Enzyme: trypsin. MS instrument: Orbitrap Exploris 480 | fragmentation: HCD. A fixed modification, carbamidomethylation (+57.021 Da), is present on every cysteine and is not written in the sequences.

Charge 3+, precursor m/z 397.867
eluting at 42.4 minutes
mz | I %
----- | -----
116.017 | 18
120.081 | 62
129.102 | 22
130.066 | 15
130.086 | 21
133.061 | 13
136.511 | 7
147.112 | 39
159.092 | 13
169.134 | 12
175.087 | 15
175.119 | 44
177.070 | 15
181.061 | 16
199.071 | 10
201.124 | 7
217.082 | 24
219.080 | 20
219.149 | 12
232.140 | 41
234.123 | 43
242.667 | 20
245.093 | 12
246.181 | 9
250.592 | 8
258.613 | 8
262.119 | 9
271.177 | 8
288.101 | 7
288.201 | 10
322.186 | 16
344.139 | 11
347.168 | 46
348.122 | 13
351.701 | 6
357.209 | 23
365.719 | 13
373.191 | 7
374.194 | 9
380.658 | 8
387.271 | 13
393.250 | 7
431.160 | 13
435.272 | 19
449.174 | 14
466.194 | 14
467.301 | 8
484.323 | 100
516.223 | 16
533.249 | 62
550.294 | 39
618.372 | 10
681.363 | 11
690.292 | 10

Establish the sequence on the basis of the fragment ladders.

Given a precursor m/z of 397.867 and a charge of 3+, the neutral mass equals 1190.579 Da.

The y ladder begins at 19.018 (water plus a proton) and is read from the C-terminus:
y1 175.119: +156.101 = R
y2 288.201: +113.082 = L/I
y3 387.271: +99.070 = V
y4 484.323: +97.052 = P
Difference between MH+ and the last y ion: 707.26 = a gap, left open

b series, read from the N-terminus, starting from a proton (1.007):
b2 219.080: +218.073 = tentatively A + M(+15.99), or M + S, order unknown
b3 348.122: +129.042 = E
b4 449.174: +101.052 = T

From b 449.174, y 484.323 and the neutral mass: 259.10 = tentatively C(+57.02) + V, or M + Q, order unknown

Reading, N- to C-terminus: <gap 218.073>ET<gap 259.10>PVLR (unresolved stretches are given as masses). L is written for L/I.

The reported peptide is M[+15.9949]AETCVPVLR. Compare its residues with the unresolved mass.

The gap of 218.073 is M[+15.9949]A, calculated 218.073.
The gap of 259.10 is C[+57.0215]V, calculated 259.099.
The peptide's calculated mass is 1190.579 Da.

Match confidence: 99%
Annotated peaks: 175.119 [y1], 219.080 [b2], 242.667 [y4^2], 271.177 [y2-17], 288.201 [y2], 348.122 [b3], 387.271 [y3], 431.160 [b4-18], 449.174 [b4], 467.301 [y4-17], 484.323 [y4]